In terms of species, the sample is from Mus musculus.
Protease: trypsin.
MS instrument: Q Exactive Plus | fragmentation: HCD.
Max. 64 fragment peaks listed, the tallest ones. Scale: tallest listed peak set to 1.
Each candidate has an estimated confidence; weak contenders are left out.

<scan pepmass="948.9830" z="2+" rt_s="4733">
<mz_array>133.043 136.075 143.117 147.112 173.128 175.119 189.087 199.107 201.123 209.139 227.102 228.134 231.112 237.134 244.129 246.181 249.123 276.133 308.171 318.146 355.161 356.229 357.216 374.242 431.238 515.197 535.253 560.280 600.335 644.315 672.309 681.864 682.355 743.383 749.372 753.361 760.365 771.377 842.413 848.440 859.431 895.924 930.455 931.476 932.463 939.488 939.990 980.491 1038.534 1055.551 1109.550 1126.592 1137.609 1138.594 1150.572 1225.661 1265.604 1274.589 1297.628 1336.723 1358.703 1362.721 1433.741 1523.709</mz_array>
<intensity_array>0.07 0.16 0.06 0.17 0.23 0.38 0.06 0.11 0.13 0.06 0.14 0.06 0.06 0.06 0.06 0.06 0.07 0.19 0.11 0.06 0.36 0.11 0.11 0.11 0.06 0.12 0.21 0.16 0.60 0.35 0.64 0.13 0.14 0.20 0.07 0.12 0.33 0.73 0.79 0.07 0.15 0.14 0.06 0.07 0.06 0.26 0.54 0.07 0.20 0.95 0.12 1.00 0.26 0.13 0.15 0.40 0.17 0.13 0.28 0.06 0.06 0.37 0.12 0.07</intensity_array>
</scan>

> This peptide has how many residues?
17 residues in total.

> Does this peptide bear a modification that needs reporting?
Yes, this peptide has carbamidomethylation on C12.

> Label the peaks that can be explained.
* 133.043 = C(cam) immonium
* 147.112 = y1
* 189.087 = b2
* 199.107 = internal PE-28
* 209.139 = internal HV-28
* 227.102 = internal PE
* 228.134 = internal QV
* 231.112 = internal TF-18
* 237.134 = internal HV
* 246.181 = y2
* 249.123 = internal TF
* 276.133 = internal FQ
* 308.171 = internal AHV
* 318.146 = b3-18
* 355.161 = internal PEQ
* 356.229 = y3-18
* 357.216 = y3-17
* 374.242 = y3
* 535.253 = b5
* 600.335 = y5
* 644.315 = a6
* 672.309 = b6
* 681.864 = y12(2+)
* 743.383 = a7
* 753.361 = b7-18
* 760.365 = y6
* 771.377 = b7
* 842.413 = b8
* 859.431 = y7
* 939.990 = p-18(2+)
* 1038.534 = b10
* 1055.551 = y9
* 1109.550 = y10-17
* 1126.592 = y10
* 1137.609 = b11
* 1225.661 = y11
* 1297.628 = b12
* 1362.721 = y12
* 1433.741 = y13
* 1523.709 = b14

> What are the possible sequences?
STFQAHVAPVVC[Carbamidomethyl]PEQVK (99%)

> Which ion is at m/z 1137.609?
The ion observed at m/z 1137.609 is b11. It represents the first 11 residues (STFQAHVAPVV), charge 1+.

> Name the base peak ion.
Identity of m/z 1126.592: y10 - the last 10 residues (APVVCPEQVK), charge 1+.

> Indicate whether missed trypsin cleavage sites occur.
No missed sites.